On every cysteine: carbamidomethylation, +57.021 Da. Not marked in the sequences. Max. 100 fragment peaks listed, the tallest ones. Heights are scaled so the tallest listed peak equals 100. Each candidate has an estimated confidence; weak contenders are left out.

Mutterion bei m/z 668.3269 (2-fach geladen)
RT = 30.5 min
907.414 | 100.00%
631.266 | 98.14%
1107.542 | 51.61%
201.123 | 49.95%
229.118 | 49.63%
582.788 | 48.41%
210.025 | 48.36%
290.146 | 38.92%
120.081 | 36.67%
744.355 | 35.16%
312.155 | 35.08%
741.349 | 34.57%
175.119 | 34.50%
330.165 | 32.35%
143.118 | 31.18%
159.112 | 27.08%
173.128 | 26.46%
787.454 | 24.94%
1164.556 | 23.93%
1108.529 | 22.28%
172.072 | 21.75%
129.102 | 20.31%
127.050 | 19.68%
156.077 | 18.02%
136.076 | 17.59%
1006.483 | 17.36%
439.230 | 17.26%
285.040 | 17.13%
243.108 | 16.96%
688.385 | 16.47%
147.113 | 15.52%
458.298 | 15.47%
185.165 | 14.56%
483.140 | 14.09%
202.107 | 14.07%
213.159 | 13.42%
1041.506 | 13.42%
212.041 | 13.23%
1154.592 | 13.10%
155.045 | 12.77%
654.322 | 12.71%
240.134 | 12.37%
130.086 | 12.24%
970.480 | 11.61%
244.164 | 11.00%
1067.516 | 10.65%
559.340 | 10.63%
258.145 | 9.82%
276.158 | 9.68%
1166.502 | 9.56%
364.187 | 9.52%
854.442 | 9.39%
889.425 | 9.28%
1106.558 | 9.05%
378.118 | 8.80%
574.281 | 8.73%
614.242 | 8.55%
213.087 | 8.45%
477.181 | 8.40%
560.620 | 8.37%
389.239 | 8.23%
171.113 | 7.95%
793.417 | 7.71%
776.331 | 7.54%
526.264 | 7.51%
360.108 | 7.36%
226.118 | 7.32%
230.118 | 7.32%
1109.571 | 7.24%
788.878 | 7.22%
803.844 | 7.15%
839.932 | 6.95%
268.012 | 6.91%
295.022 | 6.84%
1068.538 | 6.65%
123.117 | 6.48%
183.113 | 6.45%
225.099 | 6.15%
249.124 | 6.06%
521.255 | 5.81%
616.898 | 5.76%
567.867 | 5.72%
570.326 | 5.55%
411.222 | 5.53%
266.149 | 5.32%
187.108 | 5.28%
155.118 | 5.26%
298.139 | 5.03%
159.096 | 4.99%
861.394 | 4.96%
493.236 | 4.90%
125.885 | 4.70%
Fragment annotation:
  136.076 imm(Y)
  175.119 y1
  201.123 a2
  229.118 b2
  290.146 y2
  312.155 b3-H2O
  330.165 b3
  364.187 internal TVY
  411.222 b4-H2O
  574.281 b5-H2O
  614.242 y5-NH3
  631.266 y5
  744.355 y6
  907.414 y7
  1006.483 y8
Proposed sequence: VETVYIPEDDR
Certainty: 99%
Other possibilities: n/a
Modifications: none
Cleavages seen: 7 of 10
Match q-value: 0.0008
From protein: Dual-specificity RNA methyltransferase RlmN (rlmN, Q8XAA4)
Protein positions: 104-114

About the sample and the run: Organisms in this study: Escherichia coli and Saccharomyces cerevisiae. Recorded for this sample: material: recombinant Trx-Pol32 RBM (aa 248-264) fusion protein expressed in E. coli; treatment: in vitro kinase reaction with TAP-tagged Cdc7. The digesting enzyme was trypsin. Run on Orbitrap Exploris 480, fragmented with HCD.